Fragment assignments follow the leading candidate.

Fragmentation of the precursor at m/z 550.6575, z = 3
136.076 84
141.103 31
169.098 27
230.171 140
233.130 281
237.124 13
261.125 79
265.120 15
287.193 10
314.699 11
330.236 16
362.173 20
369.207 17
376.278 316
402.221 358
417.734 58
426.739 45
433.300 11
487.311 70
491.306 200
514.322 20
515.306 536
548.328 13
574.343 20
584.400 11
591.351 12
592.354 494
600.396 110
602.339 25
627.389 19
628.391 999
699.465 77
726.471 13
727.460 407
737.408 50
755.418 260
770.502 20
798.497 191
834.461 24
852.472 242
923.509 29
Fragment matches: y1 +K(tmt) at 376.278, y2 +D at 491.306, y3 +T at 592.354, y4 +Y at 755.418, y5 +P at 852.472, y5^2 at 426.739, y6 +A at 923.509, b1 +(tmt)-G at 287.193, b2 +D at 402.221, b3 +I at 515.306, b4 +L at 628.391, b5 +V at 727.460, b6 +A at 798.497, y3-18 at 574.343, y4-18 at 737.408, y4-18^2 at 369.207, y5-18 at 834.461, y5-18^2 at 417.734, a3 at 487.311, a4 at 600.396, a5 at 699.465, a6 at 770.502, AP-28 internal at 141.103, AP internal at 169.098, PY-28 internal at 233.130, YT-28 internal at 237.124, PY internal at 261.125, YT internal at 265.120, PYT internal at 362.173, imm Y at 136.076, tag ion at 230.171
Candidate sequences:
#1 (tmt)-GDILVAPYTDK(tmt) (prob. 0.99)
Modifications: a TMT 6/10/11-plex tag on the N-terminus and a TMT 6/10/11-plex tag on K11 | Molecular formula: C70[13C]8H126N14[15N]2O22 | Calculated mass: 1648.9442 Da | Precursor error: +3.9 ppm | Protein match: Pyruvate kinase (Dhaf_2755, B8FWG8) | Protein positions: 499-509 | Species: Desulfitobacterium hafniense | Stretches of unproven order: none

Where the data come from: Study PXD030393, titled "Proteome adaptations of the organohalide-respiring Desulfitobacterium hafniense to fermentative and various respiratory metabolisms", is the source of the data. Sampled organism(s): Desulfitobacterium hafniense DCB-2. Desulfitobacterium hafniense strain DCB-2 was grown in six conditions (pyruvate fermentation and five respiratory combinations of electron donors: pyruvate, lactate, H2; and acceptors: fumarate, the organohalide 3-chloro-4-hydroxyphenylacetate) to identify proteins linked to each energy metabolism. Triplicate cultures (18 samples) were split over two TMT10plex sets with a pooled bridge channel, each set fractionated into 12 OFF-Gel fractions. The sample: strain: DCB-2; material: cells; extract: OFF-Gel peptide fraction; fraction: 01. Protein digestion was performed with trypsin. How were the spectra acquired? On Orbitrap Fusion Lumos, using HCD.